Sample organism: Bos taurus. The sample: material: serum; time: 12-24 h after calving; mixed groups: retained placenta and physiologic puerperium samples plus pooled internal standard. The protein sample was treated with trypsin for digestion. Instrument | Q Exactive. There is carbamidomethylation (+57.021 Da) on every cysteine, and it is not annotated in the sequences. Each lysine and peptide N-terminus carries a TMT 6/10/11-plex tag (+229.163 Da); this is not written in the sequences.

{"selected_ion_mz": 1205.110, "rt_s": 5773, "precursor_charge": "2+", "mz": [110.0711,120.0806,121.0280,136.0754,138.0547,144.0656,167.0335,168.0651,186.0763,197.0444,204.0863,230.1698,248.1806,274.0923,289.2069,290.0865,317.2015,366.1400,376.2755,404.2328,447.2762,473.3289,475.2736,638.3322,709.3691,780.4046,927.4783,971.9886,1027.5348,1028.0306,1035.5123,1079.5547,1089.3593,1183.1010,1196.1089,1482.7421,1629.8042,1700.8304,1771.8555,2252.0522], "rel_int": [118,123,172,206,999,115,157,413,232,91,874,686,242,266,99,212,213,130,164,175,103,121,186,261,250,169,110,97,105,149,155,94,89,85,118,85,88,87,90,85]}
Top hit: SSAYAAFQYRPPSTWLTAY 0.99
Monoisotopic mass: 2408.2004 Da; Backbone bonds with an ion: 9 of 18; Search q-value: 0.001; Neutral mass: 2408.205 Da
Identified fragments:
230.1698 → tag ion
638.3322 → b4
709.3691 → b5
317.2015 → b1
136.0754 → immonium Y
475.2736 → b3
404.2328 → b2
780.4046 → b6
1035.5123 → y9
120.0806 → immonium F
1196.1089 → prec-H2O^2+
927.4783 → b7
447.2762 → a3
289.2069 → a1
971.9886 → b15^2+
1771.8555 → y15
1629.8042 → y13
1700.8304 → y14
1482.7421 → y12